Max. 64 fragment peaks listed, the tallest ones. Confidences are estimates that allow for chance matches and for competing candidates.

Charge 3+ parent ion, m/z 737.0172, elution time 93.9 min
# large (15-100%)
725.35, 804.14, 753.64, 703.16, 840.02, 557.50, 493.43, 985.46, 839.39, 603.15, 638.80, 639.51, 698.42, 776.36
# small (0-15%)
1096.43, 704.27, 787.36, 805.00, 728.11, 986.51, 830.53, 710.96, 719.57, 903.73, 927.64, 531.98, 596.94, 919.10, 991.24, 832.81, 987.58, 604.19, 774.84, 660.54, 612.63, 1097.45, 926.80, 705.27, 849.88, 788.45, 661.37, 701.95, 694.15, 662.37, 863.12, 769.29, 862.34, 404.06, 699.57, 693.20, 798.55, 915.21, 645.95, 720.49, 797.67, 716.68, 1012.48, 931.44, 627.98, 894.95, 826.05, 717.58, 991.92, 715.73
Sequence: (pyro)-QYEQATTQYKPNIDELER - very strong, 99%
Calculated monoisotopic mass: 2208.0335 Da
Explained intensity: 47%
Cleavages seen: 10 of 17
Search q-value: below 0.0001
Protein: Alpha-actinin, sarcomeric (CGI_10003110, K1RH58)
Species: Magallana gigas
Observed mass: 2208.030 Da
Residues the ladder does not order: Q1-E3, P11-I13, E15-R18
Ions assigned: 985.46: y_8, 493.43: y_8++, 557.50: y_9++, 638.80: y_10++, 703.16: y_11++, 753.64: y_12++, 804.14: y_13++, 839.39: y_14++, 903.73: y_15++, 404.06: b_3, 603.15: b_5, 1096.43: b_9, 774.84: b_13++, 832.81: b_14++, 830.53: y_14-H2O++, 787.36: b_7-H2O, 604.19: b_5 isotope, 788.45: b_7-H2O isotope, 986.51: y_8 isotope, 1097.45: b_9 isotope

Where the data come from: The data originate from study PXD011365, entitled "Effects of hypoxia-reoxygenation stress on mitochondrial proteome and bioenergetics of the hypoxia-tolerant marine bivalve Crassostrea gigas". Species of origin: Magallana gigas. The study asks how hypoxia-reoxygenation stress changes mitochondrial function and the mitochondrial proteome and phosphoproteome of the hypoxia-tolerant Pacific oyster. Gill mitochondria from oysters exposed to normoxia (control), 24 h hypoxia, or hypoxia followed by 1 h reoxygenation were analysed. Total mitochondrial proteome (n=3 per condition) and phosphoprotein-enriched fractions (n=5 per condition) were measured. Sample details: material: gill mitochondria; extract: phosphoprotein-enriched mitochondrial proteins. The enzyme used for digestion was trypsin. Fragmentation was done with CID. Expect fragment mass errors of up to 0.5 m/z.